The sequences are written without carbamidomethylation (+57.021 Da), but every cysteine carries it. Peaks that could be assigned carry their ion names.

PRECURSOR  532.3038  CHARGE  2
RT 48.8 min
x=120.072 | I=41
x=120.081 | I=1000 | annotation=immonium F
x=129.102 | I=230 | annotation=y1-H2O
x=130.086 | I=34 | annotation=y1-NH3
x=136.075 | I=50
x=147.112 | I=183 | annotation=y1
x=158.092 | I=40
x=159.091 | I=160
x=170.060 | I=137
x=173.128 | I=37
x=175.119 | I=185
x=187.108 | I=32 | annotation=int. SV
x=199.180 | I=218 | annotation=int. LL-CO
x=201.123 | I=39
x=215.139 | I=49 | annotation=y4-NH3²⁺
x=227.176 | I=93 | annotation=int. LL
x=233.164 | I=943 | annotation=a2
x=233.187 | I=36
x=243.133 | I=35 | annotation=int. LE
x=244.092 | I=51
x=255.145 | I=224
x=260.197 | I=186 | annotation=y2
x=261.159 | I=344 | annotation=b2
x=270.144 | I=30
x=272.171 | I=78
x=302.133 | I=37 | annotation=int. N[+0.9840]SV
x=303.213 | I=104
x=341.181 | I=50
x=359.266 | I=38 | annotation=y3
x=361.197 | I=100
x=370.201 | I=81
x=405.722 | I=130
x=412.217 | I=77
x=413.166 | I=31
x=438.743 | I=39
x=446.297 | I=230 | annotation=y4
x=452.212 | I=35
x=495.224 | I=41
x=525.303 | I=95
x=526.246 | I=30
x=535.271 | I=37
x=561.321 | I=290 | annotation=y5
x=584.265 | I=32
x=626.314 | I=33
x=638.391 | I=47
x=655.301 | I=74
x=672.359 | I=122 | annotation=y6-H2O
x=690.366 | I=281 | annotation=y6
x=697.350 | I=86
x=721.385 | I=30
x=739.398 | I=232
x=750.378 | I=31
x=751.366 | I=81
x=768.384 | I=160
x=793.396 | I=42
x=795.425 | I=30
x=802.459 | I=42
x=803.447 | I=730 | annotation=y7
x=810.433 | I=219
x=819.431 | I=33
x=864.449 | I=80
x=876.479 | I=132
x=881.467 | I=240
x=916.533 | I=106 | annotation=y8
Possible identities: {"FLLEN[+0.9840]SVLK": 0.99}
Mods: deamidation on N5 | Precursor error: -2.9 ppm | Cleavages seen: 8 of 8 | Protein match: Geranylgeranyl transferase type-2 subunit alpha (RABGGTA, Q92696) | Observed mass: 1062.593 Da | Residues whose order the peaks leave open: none

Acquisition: The sample material stems from Homo sapiens. Digestion protease: trypsin. The experiment used HCD for fragmentation.